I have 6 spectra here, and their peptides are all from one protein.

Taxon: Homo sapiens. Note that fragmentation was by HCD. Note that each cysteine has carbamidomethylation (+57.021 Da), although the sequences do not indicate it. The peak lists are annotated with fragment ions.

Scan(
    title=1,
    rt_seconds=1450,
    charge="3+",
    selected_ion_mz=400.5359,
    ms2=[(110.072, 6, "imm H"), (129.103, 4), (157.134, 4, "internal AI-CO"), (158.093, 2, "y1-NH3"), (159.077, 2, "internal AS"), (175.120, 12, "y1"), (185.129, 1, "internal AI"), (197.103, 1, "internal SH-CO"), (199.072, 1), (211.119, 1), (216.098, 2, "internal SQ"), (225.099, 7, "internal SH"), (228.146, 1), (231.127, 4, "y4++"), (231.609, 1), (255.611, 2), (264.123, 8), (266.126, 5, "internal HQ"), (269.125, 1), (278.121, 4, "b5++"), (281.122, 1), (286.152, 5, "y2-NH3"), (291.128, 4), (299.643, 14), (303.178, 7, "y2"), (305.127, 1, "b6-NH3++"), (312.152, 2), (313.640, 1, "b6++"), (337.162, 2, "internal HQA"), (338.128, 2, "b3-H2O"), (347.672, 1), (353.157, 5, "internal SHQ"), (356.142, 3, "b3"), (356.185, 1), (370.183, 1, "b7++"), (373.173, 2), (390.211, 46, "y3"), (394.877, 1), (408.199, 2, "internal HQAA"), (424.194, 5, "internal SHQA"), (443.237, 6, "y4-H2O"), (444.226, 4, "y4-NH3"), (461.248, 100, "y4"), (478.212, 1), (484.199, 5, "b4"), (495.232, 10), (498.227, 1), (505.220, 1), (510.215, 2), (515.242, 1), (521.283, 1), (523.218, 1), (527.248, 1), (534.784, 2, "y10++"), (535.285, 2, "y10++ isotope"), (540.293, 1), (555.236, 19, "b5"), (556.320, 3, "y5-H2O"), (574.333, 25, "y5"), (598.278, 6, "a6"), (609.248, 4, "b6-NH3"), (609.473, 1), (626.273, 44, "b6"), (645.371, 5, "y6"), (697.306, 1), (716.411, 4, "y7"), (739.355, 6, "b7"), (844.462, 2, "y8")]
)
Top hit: MSHQAAIASQR
Match confidence: 0.99

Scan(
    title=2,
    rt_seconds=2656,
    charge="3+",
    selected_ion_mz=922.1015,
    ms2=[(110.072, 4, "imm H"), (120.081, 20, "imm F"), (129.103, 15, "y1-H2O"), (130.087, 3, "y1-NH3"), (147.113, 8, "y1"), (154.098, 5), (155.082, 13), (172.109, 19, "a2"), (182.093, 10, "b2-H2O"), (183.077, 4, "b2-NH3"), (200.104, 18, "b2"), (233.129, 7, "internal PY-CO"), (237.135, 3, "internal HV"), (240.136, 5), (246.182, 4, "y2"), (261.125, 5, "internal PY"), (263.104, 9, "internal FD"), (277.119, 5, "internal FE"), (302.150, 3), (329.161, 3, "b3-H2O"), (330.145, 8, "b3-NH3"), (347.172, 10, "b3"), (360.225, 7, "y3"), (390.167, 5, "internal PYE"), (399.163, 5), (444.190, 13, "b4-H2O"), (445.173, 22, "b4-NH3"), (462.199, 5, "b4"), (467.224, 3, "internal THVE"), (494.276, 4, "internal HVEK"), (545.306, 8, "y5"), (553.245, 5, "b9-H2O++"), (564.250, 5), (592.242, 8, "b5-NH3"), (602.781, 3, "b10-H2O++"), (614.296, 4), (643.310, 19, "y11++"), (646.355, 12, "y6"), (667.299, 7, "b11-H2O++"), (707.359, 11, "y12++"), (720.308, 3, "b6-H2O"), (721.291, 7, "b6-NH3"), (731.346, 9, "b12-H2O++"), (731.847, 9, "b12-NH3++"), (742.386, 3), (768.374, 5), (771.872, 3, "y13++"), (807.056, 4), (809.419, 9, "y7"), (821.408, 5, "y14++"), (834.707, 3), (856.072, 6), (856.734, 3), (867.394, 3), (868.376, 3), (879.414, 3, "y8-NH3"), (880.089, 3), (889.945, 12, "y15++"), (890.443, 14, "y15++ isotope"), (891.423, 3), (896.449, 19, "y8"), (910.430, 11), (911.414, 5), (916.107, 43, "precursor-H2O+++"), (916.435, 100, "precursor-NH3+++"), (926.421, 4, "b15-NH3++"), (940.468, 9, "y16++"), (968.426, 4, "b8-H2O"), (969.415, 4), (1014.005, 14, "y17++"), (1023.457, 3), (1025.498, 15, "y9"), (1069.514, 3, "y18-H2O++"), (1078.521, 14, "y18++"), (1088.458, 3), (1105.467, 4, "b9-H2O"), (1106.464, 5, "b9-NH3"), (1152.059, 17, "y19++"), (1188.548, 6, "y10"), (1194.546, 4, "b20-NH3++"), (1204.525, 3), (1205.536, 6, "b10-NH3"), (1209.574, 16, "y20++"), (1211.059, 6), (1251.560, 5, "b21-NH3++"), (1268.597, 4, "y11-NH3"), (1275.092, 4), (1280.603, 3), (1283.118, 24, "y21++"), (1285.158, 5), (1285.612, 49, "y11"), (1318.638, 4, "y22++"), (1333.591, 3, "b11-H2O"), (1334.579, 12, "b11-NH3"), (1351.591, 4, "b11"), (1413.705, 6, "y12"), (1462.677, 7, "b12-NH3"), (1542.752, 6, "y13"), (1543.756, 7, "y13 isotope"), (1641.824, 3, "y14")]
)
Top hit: QAFDFEFTHVEKPYESYTGQNVK
Match confidence: 0.99

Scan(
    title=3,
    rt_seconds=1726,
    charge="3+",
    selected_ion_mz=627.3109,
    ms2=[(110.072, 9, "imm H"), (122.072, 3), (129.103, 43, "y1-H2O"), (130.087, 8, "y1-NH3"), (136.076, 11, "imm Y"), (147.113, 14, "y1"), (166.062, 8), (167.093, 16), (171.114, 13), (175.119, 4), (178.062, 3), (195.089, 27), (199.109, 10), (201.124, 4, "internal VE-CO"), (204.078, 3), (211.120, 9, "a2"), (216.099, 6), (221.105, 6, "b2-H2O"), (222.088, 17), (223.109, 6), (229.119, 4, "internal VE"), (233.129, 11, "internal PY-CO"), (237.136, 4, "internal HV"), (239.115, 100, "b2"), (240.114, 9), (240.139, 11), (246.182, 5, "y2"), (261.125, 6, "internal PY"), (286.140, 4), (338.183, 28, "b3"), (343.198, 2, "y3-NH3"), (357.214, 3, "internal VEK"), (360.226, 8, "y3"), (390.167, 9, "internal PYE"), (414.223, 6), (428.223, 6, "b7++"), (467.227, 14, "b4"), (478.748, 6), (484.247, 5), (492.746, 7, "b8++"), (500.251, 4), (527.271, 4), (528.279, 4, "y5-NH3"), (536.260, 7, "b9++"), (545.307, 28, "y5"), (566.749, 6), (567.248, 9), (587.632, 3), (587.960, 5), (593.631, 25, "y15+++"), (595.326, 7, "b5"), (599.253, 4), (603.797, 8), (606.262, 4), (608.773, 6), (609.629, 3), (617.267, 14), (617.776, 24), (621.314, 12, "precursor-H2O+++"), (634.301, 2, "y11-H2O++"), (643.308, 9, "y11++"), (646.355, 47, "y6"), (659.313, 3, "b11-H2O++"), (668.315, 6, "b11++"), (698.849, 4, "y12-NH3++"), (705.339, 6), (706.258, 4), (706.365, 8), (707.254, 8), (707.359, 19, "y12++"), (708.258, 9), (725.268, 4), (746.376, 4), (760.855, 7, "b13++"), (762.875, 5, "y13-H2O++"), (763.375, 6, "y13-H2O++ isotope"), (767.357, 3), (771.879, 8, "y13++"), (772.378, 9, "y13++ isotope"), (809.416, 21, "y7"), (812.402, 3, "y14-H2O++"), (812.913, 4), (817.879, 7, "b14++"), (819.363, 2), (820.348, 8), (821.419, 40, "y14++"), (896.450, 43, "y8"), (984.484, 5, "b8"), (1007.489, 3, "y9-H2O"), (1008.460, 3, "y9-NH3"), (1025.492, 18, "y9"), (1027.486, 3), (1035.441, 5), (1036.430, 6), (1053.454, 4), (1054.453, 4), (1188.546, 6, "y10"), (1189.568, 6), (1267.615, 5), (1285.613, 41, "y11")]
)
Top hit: THVEKPYESYTGQNVK
Match confidence: 0.99

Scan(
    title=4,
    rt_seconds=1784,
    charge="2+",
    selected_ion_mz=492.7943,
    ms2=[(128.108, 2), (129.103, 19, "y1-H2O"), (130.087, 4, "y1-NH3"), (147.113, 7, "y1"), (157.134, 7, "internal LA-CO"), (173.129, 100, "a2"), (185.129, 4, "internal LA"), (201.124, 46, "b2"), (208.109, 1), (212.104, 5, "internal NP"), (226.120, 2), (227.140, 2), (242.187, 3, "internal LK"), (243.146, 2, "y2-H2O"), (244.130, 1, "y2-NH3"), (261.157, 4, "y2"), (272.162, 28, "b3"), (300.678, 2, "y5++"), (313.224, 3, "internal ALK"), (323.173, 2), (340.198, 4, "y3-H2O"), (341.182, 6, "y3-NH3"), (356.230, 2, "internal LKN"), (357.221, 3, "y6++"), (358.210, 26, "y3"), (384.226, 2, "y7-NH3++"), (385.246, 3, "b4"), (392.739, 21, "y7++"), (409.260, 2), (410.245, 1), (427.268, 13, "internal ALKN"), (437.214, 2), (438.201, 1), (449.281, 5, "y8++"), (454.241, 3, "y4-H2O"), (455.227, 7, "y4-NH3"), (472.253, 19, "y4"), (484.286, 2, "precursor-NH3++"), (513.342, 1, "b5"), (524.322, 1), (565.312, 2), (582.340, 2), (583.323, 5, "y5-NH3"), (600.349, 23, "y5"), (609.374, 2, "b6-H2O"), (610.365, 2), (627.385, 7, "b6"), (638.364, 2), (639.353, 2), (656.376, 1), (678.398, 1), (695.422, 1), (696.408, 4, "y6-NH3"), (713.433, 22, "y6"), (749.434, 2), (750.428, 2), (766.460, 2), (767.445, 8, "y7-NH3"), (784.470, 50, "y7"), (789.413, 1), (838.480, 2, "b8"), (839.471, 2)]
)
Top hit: SLALKNPNK
Match confidence: 0.99

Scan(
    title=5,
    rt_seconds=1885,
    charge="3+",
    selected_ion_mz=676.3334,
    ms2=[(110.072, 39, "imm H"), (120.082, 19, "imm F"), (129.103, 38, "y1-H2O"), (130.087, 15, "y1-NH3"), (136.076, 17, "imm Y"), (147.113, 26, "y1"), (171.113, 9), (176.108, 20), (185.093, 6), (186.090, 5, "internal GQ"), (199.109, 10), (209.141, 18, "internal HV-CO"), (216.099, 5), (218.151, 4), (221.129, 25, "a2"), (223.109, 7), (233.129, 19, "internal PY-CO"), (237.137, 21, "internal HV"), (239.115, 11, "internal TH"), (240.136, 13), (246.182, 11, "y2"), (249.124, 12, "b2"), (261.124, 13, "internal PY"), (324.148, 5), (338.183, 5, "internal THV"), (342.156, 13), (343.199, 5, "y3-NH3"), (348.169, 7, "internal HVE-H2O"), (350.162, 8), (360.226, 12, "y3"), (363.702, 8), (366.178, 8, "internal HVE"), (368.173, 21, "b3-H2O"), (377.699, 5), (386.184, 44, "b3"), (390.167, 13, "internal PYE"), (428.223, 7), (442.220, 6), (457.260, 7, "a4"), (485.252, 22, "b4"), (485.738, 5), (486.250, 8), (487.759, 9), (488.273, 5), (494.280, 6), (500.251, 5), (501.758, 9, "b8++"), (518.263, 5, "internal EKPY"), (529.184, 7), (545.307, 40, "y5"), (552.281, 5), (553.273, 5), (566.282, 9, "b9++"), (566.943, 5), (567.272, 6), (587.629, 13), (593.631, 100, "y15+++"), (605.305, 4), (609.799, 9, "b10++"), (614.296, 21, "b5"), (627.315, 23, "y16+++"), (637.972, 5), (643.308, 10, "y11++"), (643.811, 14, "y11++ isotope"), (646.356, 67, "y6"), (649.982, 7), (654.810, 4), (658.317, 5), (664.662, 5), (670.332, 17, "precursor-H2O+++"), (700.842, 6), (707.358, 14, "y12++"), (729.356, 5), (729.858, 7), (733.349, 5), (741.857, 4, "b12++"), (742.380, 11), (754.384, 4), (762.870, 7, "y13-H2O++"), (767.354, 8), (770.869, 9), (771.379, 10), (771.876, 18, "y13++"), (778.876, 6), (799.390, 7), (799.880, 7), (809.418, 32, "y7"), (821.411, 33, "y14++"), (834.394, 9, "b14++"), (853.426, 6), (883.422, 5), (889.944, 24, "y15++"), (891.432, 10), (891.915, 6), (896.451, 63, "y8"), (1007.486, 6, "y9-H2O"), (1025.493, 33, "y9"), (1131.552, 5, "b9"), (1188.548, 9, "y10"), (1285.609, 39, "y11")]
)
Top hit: FTHVEKPYESYTGQNVK
Match confidence: 0.99

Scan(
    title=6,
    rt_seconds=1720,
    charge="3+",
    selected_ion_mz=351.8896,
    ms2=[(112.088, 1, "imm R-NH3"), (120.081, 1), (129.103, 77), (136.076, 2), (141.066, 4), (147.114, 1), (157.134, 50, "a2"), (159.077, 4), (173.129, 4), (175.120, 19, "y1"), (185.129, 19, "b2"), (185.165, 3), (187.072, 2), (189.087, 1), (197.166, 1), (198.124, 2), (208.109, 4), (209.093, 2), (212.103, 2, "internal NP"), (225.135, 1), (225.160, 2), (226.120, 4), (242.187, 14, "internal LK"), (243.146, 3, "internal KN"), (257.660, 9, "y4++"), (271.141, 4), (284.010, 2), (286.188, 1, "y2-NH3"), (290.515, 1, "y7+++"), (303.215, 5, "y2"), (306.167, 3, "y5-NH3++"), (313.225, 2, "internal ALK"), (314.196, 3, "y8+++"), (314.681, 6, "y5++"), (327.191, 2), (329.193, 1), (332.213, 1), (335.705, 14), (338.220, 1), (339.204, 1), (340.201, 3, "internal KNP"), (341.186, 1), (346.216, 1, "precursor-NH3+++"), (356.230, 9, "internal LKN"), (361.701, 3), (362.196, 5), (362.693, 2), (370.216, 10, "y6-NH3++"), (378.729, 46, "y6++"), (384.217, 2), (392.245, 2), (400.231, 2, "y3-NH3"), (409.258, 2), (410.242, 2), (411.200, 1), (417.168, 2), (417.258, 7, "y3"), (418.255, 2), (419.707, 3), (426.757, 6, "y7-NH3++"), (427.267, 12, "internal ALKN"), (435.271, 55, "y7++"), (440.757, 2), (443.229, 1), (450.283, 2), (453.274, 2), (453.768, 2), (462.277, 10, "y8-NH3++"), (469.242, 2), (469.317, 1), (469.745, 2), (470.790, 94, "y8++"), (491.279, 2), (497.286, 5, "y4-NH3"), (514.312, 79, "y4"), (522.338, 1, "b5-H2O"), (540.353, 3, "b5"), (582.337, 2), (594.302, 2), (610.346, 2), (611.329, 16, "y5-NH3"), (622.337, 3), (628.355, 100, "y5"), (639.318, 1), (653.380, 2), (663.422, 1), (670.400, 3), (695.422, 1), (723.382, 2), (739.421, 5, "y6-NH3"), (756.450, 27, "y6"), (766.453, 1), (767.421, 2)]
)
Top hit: LALKNPNKR
Match confidence: 0.99

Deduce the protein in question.
Vacuolar protein sorting-associated protein 26B (VPS26B, Q4G0F5).

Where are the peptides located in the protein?
SLALKNPNK (51-59), LALKNPNKR (52-60), QAFDFEFTHVEKPYESYTGQNVK (103-125), FTHVEKPYESYTGQNVK (109-125), THVEKPYESYTGQNVK (110-125), MSHQAAIASQR (303-313).

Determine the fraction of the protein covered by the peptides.
Covered residues: 44/336 (13%).